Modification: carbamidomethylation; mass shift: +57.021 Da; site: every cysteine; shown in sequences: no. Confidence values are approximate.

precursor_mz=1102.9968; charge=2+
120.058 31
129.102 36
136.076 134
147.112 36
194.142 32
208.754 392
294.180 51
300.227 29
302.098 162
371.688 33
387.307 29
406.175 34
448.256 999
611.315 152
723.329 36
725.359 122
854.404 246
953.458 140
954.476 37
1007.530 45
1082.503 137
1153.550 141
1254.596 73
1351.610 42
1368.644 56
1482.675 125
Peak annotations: y4+ at 448.26, y7+ at 854.40, y5+ at 611.32, y10+ at 1153.55, y8+ at 953.46, y9+ at 1082.50, immonium Y at 136.08, y13+ at 1482.68, y6+ at 725.36, y11+ at 1254.60, y12+ at 1368.64, y2+ at 294.18, b13+ at 1351.61, y1-H2O+ at 129.10, y1+ at 147.11
Peptide call: GIYGGQM(ox)NNTAEVENYPGFK - almost certain, 99%
Mods: oxidation on M7 | Chemical formula: C96H141N25O33S | Monoisotopic mass: 2203.9844 Da | Error: -2.4 ppm | Matched intensity: 74% | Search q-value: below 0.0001 | Precursor neutral mass: 2203.979 Da | Stretches of unproven order: G1-M7, P17-G18

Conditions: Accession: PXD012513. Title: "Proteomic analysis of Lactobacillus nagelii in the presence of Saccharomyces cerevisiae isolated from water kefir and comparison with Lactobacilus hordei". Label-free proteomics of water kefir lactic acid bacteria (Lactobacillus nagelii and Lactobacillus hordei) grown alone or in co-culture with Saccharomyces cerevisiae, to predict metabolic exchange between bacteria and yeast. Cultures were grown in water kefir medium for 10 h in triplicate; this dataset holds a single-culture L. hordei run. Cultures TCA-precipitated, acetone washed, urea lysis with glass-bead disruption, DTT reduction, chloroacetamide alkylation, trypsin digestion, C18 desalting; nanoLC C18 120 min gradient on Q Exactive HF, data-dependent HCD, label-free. The sample: organism: Liquorilactobacillus hordei; strain: TMW 1.1822; material: whole culture cells; treatment: none (single culture); time: 10 hour; medium: water kefir medium. Digestion enzyme: trypsin. These are HCD spectra acquired on Q Exactive HF.